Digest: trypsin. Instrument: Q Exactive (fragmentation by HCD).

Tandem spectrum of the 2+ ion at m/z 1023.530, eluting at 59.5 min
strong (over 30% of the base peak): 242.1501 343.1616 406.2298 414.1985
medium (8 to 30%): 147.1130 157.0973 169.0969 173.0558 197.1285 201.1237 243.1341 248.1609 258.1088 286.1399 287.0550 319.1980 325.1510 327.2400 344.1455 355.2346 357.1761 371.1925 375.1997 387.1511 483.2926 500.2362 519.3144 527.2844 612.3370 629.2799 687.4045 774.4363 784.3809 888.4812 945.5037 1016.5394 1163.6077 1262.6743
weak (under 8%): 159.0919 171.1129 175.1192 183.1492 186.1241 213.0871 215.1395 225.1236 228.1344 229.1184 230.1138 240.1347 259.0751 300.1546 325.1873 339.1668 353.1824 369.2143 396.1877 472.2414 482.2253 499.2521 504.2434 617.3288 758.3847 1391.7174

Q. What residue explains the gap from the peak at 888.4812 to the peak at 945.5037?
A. Spacing 57.0225 -> glycine (G), residue mass 57.0215.

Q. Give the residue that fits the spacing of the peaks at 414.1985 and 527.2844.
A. Gap: 113.0859 | Match: leucine or isoleucine (L/I) | Residue mass: 113.0841

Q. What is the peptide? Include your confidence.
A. (+43.01)-ELGAIQEVFAGNSPAISATK (90%)

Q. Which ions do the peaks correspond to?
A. 147.1130 (y1); 169.0969 (PA internal); 171.1129 (LG internal); 173.0558 (b1); 201.1237 (IS internal); 229.1184 (EV internal); 230.1138 (QE-CO internal); 242.1501 (IQ internal); 248.1609 (y2); 258.1088 (QE internal); 286.1399 (b2); 319.1980 (y3); 325.1510 (b3-H2O); 339.1668 (QEV-H2O internal); 343.1616 (b3); 353.1824 (IQE-H2O internal); 355.2346 (LGAI internal); 357.1761 (QEV internal); 369.2143 (SPAI internal); 371.1925 (IQE internal); 396.1877 (b4-H2O); 406.2298 (y4); 414.1985 (b4); 504.2434 (QEVF internal); 519.3144 (y5); 527.2844 (b5); 687.4045 (y7); 774.4363 (y8); 784.3809 (b7); 888.4812 (y9); 945.5037 (y10); 1016.5394 (y11); 1163.6077 (y12); 1262.6743 (y13); 1391.7174 (y14)

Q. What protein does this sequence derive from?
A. 3-oxoacyl-[acyl-carrier-protein] synthase 1 (EAY46_04465, A0ABR9Z1I9), residues 306 to 325; number of other genes with the same peptide: 1.

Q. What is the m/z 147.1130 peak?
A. The ion observed at m/z 147.1130 is y1. It represents the last residue (K), charge 1+.

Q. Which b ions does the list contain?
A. b1, b2, b3, b4, b5 and b7.